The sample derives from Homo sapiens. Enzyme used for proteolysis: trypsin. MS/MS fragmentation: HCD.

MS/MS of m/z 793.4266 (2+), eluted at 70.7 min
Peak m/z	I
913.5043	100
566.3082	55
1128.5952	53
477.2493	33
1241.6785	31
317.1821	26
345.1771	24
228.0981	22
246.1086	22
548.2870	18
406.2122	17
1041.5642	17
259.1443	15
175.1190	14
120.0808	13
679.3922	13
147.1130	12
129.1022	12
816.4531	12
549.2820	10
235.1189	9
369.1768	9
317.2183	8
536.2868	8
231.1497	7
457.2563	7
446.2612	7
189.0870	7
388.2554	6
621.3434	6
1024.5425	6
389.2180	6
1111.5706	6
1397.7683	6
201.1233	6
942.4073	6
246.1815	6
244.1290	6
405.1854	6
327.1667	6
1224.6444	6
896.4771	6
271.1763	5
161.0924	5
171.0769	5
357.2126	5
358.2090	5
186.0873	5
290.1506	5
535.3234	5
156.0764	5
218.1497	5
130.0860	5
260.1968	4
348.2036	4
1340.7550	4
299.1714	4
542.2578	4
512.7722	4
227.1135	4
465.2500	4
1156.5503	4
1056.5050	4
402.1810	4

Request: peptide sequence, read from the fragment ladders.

The neutral mass calculated from the precursor m/z 793.4266 and charge 2+ is 1584.839 Da.

y series, reading in from the C-terminus, initial value water plus a proton (19.018):
y1 175.1190: +156.1012 = R
y? 566.3082: +391.1892 = a gap (residues unknown)
y? 679.3922: +113.0840 = L/I
y? 816.4531: +137.0609 = H
y? 913.5043: +97.0512 = P
y? 1041.5642: +128.0599 = Q
y? 1128.5952: +87.0310 = S
y? 1241.6785: +113.0833 = L/I
y? 1340.7550: +99.0765 = V
y? 1397.7683: +57.0133 = G
Taking the last y ion from MH+ leaves 188.08 = possibly G + M, or S + T (order not shown)

b series, reading in from the N-terminus, initial value a proton (1.007):
b2 189.0870: +188.0797 = possibly G + M, or S + T (order not shown)
b3 246.1086: +57.0216 = G
b4 345.1771: +99.0685 = V

From these steps alone: {188.0797}GVLSQPHL{391.1892}R. Each L may be isoleucine.

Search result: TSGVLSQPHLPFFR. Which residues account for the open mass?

188.0797 = TS (calculated 188.080)
391.1892 = PFF (calculated 391.190)
Its calculated mass is 1584.841 Da, and the precursor gives 1584.839.

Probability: 99%
Interpreted peaks: y7 913.5043 | y4 566.3082 | y9 1128.5952 | y10 1241.6785 | a4 317.1821 | b4 345.1771 | b3-H2O 228.0981 | b3 246.1086 | y8 1041.5642 | y1 175.1190 | immonium F 120.0808 | y5 679.3922 | y6 816.4531 | y4-NH3 549.2820 | int(PH) 235.1189 | y7++ 457.2563 | b2 189.0870 | y10++ 621.3434 | y8-NH3 1024.5425 | y9-NH3 1111.5706 | y12 1397.7683 | int(LS) 201.1233 | int(SGV) 244.1290 | b4-H2O 327.1667 | y10-NH3 1224.6444 | y7-NH3 896.4771 | a2 161.0924 | b2-H2O 171.0769 | int(SGVL) 357.2126 | int(PHL) 348.2036 | y11 1340.7550 | y8-NH3++ 512.7722